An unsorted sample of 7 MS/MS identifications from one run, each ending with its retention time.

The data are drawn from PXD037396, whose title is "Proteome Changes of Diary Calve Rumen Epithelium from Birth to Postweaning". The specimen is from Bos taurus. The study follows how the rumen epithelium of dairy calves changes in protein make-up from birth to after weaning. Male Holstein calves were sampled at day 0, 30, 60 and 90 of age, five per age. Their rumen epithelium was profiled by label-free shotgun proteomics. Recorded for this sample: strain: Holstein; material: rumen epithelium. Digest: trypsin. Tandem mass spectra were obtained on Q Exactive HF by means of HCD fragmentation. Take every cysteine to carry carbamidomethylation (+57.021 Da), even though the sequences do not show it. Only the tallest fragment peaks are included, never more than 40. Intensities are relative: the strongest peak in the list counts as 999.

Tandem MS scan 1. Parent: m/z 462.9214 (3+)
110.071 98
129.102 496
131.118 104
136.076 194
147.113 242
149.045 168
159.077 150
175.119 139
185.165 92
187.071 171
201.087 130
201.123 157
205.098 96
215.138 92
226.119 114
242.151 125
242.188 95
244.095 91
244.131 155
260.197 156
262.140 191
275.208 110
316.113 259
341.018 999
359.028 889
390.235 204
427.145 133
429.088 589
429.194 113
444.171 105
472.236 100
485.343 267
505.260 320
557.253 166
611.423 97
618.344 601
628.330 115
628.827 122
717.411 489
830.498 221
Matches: {"IQDAEIVLDKDK": "confident, 99%"}
Annotated peaks: 129.102 is y1-18 | 147.113 is y1 | 242.151 is b2 | 244.131 is y2-18 | 262.140 is y2 | 316.113 is int. DAE | 390.235 is y3 | 429.194 is int. DAEI | 444.171 is int. QDAE | 505.260 is y4 | 557.253 is b5 | 618.344 is y5 | 628.330 is y11-18(2+) | 628.827 is y11-17(2+) | 717.411 is y6 | 830.498 is y7
Recorded at 24.0 min

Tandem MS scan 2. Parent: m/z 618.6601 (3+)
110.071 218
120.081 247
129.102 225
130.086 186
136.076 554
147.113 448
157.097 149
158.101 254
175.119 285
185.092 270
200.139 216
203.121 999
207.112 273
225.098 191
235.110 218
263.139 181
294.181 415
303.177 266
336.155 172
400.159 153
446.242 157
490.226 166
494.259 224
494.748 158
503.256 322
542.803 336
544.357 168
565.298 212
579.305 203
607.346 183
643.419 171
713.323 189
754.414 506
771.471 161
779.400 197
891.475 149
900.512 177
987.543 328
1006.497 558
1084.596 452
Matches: {"YATTAYVPSEQVNLAVK": "confident, 99%"}
Annotated peaks: 129.102 is y1-18 | 130.086 is y1-17 | 136.076 is Imm-Y | 147.113 is y1 | 207.112 is a2 | 235.110 is b2 | 336.155 is b3 | 490.226 is b5-18 | 542.803 is y10(2+) | 643.419 is y6 | 771.471 is y7 | 900.512 is y8 | 987.543 is y9 | 1084.596 is y10
Recorded at 38.1 min

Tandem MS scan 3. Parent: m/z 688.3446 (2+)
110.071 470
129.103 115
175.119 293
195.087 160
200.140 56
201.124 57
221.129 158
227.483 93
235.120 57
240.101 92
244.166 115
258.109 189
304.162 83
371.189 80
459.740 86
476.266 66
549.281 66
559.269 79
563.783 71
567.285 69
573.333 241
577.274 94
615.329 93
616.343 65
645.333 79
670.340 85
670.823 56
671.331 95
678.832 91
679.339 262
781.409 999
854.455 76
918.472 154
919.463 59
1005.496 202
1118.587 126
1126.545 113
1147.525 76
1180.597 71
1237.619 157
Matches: {"EQLSHPAHFGPR": "confident, 99%"}
Annotated peaks: 110.071 is Imm-H | 175.119 is y1 | 201.124 is int. LS | 235.120 is int. HP | 240.101 is b2-18 | 258.109 is b2 | 371.189 is b3 | 459.740 is y8(2+) | 476.266 is y4 | 577.274 is b5-18 | 679.339 is p-18(2+) | 781.409 is y7 | 918.472 is y8 | 1005.496 is y9 | 1118.587 is y10
Recorded at 13.4 min

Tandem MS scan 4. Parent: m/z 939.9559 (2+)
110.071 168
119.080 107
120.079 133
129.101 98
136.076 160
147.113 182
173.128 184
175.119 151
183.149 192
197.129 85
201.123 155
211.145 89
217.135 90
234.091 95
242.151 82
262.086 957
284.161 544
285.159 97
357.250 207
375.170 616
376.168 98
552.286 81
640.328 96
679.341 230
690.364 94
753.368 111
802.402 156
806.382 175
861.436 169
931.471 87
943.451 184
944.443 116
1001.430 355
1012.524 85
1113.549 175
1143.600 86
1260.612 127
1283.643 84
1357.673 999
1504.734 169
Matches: {"TCLFPFGLHCTGMPIK": "confident, 99%"}
Annotated peaks: 110.071 is Imm-H | 120.079 is Imm-F | 129.101 is y1-18 | 147.113 is y1 | 183.149 is int. PI-28 | 211.145 is int. PI | 234.091 is a2 | 262.086 is b2 | 357.250 is y3 | 375.170 is b3 | 679.341 is y12(2+) | 806.382 is y7 | 943.451 is y8 | 1113.549 is y10 | 1260.612 is y11 | 1357.673 is y12 | 1504.734 is y13
Recorded at 51.4 min

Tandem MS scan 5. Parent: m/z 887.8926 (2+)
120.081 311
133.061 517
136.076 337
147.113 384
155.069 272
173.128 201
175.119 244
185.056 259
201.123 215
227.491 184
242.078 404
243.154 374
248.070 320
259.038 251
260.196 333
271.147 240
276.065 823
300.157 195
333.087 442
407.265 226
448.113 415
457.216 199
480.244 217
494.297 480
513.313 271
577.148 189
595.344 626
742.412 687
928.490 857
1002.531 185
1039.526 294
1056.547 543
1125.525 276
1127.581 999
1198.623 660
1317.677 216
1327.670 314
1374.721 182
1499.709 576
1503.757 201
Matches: {"DCGDEAAQWFTSFLK": "confident, 99%"}
Annotated peaks: 120.081 is Imm-F | 147.113 is y1 | 248.070 is a2 | 260.196 is y2 | 276.065 is b2 | 333.087 is b3 | 407.265 is y3 | 448.113 is b4 | 457.216 is int. AAQW | 494.297 is y4 | 577.148 is b5 | 595.344 is y5 | 742.412 is y6 | 928.490 is y7 | 1039.526 is y8-17 | 1056.547 is y8 | 1127.581 is y9 | 1198.623 is y10 | 1327.670 is y11 | 1499.709 is y13
Recorded at 54.9 min

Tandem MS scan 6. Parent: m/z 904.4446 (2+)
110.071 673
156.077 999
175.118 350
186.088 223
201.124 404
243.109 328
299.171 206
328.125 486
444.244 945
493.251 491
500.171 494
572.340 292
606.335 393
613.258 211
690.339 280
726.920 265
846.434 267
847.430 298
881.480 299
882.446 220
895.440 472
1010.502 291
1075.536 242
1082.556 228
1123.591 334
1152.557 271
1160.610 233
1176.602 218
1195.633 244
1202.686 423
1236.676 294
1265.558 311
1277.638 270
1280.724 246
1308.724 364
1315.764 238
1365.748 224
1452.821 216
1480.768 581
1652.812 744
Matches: {"DIAEARPELSLLGDGDH": "confident, 99%"}
Annotated peaks: 110.071 is Imm-H | 156.077 is y1 | 201.124 is a2 | 328.125 is y3 | 500.171 is y5 | 613.258 is y6 | 690.339 is y13(2+) | 882.446 is b8 | 895.440 is p-18(2+) | 1082.556 is b10 | 1152.557 is y11 | 1195.633 is b11 | 1280.724 is a12 | 1308.724 is b12 | 1365.748 is b13 | 1480.768 is b14 | 1652.812 is b16
Recorded at 43.0 min

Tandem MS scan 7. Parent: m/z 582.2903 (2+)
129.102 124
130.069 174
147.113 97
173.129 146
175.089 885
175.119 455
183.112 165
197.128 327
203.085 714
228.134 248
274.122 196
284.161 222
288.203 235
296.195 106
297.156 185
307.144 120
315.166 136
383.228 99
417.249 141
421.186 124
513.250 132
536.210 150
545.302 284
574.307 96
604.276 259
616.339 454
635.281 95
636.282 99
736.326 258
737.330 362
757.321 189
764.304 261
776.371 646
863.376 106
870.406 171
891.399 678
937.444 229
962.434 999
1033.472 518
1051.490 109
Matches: {"INSITVDNCK": "confident, 99%"}
Annotated peaks: 129.102 is y1-18 | 147.113 is y1 | 228.134 is b2 | 297.156 is b3-18 | 307.144 is y2 | 315.166 is b3 | 421.186 is y3 | 536.210 is y4 | 635.281 is y5 | 736.326 is y6
Apparently also in the isolation window: MAADCAQELR (2+), giving 175.119 is y1 | 203.085 is b2 | 274.122 is b3 | 288.203 is y2 | 417.249 is y3 | 545.302 is y4 | 616.339 is y5 | 776.371 is y6 | 891.399 is y7 | 962.434 is y8 | 1033.472 is y9
Recorded at 15.9 min